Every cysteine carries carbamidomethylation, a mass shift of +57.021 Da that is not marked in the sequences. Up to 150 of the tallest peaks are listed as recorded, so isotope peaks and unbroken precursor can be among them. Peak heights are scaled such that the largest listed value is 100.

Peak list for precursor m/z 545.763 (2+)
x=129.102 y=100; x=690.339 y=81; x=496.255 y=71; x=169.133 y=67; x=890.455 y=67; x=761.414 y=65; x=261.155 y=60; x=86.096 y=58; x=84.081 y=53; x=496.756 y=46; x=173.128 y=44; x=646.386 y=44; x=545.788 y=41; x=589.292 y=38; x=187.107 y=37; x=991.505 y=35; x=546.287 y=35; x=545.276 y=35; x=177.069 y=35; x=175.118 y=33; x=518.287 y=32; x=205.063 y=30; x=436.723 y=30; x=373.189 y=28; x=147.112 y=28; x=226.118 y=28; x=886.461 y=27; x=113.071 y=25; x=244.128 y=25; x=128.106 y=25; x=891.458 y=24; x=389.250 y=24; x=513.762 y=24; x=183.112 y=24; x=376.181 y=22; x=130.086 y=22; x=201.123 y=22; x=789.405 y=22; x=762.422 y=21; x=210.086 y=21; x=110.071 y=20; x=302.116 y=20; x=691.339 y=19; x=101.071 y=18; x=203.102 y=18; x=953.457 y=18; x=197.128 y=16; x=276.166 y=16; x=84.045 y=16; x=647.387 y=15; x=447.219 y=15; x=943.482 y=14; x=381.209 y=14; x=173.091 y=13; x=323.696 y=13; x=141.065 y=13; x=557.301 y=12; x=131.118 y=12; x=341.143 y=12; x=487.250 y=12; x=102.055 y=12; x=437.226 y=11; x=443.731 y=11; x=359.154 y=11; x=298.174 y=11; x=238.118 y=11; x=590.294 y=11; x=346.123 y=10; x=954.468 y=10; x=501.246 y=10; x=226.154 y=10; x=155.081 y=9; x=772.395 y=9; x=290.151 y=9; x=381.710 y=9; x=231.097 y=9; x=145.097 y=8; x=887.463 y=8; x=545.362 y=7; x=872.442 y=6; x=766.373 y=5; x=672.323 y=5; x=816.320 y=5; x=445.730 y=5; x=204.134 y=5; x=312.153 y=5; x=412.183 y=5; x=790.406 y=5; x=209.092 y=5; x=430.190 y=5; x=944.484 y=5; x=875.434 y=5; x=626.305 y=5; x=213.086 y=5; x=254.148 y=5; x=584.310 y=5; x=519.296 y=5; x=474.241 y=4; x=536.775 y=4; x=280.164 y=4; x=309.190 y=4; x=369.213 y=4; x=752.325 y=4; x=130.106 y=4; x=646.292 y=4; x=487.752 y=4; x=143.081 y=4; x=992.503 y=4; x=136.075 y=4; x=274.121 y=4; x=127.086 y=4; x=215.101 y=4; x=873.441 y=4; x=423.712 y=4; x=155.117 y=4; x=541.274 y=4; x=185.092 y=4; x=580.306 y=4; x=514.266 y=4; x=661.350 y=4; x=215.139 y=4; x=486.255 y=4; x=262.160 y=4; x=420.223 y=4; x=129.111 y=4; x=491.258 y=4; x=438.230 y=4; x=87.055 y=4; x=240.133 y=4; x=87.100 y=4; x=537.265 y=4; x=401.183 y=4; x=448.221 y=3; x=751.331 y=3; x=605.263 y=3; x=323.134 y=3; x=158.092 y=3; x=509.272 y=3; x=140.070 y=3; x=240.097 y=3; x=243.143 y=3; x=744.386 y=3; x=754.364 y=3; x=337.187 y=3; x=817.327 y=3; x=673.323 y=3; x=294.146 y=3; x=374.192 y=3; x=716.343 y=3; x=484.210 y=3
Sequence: M(ox)GPVTAAADNK (99%)
Explained intensity: 36%
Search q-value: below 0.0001
From protein: RAB1A (MEDL_18719, A0A8S3RBN7)
Protein's organism: Mytilus edulis
Observed mass: 1089.511 Da
Annotated peaks: 84.081 [imm(K-NH3)], 87.055 [imm(N)], 129.102 [y1-H2O], 130.086 [y1-NH3], 130.106 [y1-H2O+i], 141.065 [b2-CH4SO], 147.112 [y1], 177.069 [a2], 205.063 [b2], 238.118 [b3-CH4SO], 243.143 [y2-H2O], 244.128 [y2-NH3], 254.148 [int(GPV)], 261.155 [y2], 262.160 [y2+i], 274.121 [a3], 280.164 [int(PVT-H2O)], 298.174 [int(PVT)], 302.116 [b3], 337.187 [b4-CH4SO], 359.154 [y3-NH3], 369.213 [int(PVTA)], 373.189 [a4], 374.192 [a4+i], 376.181 [y3], 401.183 [b4], 430.190 [y4-NH3], 438.230 [b5-CH4SO], 443.731 [y9²⁺], 447.219 [y4], 448.221 [y4+i], 509.272 [b6-CH4SO], 513.762 [prec-CH4SO²⁺], 514.266 [prec-CH4SO²⁺+i], 580.306 [b7-CH4SO], 589.292 [y6], 590.294 [y6+i], 672.323 [y7-H2O], 673.323 [y7-H2O+i], 690.339 [y7], 691.339 [y7+i], 766.373 [b9-CH4SO], 789.405 [y8], 790.406 [y8+i], 886.461 [y9], 887.463 [y9+i], 943.482 [y10], 944.484 [y10+i]

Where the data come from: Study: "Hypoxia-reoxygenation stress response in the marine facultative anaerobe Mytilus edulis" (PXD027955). The sample comes from Mytilus edulis. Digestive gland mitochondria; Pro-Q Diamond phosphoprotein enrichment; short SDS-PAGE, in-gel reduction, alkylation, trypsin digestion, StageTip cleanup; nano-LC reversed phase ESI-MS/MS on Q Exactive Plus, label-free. Cleaved with trypsin.